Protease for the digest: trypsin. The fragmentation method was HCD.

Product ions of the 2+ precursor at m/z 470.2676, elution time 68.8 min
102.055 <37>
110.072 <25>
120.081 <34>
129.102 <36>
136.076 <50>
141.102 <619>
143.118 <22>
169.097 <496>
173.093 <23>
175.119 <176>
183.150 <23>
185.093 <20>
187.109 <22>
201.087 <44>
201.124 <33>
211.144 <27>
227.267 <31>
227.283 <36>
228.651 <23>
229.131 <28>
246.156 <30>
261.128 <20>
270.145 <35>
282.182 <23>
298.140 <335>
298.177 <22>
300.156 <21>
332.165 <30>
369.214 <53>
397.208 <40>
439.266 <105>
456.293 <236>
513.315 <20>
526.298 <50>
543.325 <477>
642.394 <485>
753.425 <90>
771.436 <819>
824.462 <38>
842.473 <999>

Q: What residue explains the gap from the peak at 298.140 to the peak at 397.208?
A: Here the gap is 99.068, a match for valine (V) with its residue mass of 99.068.

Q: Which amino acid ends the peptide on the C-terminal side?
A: That is arginine (R).

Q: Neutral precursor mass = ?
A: Evaluating 2 × (m/z − 1.00728) gives 938.521 Da.

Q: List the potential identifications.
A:
- PAEVSPLAR [0.99]

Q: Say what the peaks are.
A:
- immonium E, 102.055
- a2, 141.102
- b2, 169.097
- internal-AE-CO, 173.093
- y1, 175.119
- internal-PL-CO, 183.150
- internal-SP, 185.093
- internal-VS, 187.109
- internal-AE, 201.087
- internal-PL, 211.144
- y4 2+, 228.651
- y2-NH3, 229.131
- y2, 246.156
- a3, 270.145
- internal-PLA, 282.182
- b3, 298.140
- internal-SPL, 298.177
- internal-AEV, 300.156
- a4, 369.214
- b4, 397.208
- y4-NH3, 439.266
- y4, 456.293
- y5-NH3, 526.298
- y5, 543.325
- y6, 642.394
- y7-H2O, 753.425
- y7, 771.436
- y8-H2O, 824.462
- y8, 842.473

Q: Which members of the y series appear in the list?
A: y1, y2, y4, y5, y6, y7 and y8.

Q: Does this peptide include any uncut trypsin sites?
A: Missed cleavages: none.

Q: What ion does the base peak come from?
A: Peak m/z 842.473 -> y8: the last 8 residues (AEVSPLAR), charge 1+.

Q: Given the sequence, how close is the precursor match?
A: Since the calculated m/z is 470.2665, the error works out to +2.3 ppm.